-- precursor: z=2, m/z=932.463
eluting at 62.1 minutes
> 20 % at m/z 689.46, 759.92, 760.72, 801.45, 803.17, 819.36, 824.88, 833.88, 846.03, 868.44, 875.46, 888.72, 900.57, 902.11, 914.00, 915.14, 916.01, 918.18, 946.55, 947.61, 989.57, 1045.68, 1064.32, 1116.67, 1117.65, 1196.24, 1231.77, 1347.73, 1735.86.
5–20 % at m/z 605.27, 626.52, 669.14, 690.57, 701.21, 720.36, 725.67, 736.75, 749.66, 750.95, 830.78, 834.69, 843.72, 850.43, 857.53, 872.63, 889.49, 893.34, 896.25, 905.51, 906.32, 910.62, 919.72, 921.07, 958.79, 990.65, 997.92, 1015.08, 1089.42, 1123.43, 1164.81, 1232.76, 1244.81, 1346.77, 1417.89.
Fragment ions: {"y6": 689.46, "y7": 875.46, "y8": 946.55, "y9": 1045.68, "y10": 1116.67, "y11": 1231.77, "y12": 1346.77, "y13": 1417.89, "y14++": 759.92, "y15++": 833.88, "b8": 819.36, "b10": 989.57, "y7-H2O": 857.53, "b8-H2O": 801.45, "b9-H2O": 900.57, "a6": 605.27, "a7": 720.36, "y6 13C": 690.57, "y8 13C": 947.61, "y11 13C": 1232.76}
Candidate peptides:
- VVFTADDAVAWAERGEK: 99%
Monoisotopic mass: 1862.9163 Da | Share of listed intensity explained: 38% | Backbone bonds with an ion: 10 of 16 | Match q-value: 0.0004 | Residues whose order the peaks leave open: A12-K17

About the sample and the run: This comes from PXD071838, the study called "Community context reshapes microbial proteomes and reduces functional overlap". The protease used was trypsin. Acquired with CID fragmentation. Fragment m/z values are accurate only to about 0.5.